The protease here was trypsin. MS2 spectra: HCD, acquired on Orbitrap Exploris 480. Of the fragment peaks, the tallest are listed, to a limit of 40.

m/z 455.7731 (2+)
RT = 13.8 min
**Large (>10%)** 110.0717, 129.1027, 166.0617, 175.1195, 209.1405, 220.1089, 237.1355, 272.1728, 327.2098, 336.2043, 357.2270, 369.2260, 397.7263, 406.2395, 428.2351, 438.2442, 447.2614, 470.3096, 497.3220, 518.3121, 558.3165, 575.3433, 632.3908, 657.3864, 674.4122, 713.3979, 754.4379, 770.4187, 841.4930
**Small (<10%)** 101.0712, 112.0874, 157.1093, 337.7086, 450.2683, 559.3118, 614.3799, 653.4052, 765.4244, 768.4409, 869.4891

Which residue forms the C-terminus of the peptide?
R (arginine).

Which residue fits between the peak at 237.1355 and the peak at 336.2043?
Spacing 99.0688 -> valine (V), residue mass 99.0684.

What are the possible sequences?
VHVFRPR (confidence 98%)

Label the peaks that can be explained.
- imm(H), 110.0717
- imm(R-NH3), 112.0874
- y1-H2O, 157.1093
- y1, 175.1195
- a2, 209.1405
- b2, 237.1355
- y2, 272.1728
- b3, 336.2043
- y5^2, 337.7086
- y6-NH3^2, 397.7263
- y6^2, 406.2395
- parent-NH3^2, 447.2614
- y4-NH3, 558.3165
- y4, 575.3433
- y5-NH3, 657.3864
- y5, 674.4122

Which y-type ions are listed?
y1, y2, y4, y5 and y6.

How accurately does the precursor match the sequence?
Against the calculated m/z of 455.7721, the error is +2.1 ppm.

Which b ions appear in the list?
b2 and b3.

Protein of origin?
Adenylyl-sulfate reductase subunit alpha (aprA, A0A6N7ITY8, Desulfofundulus thermobenzoicus), residues 204 to 210 (other genes whose proteins hold it: 2).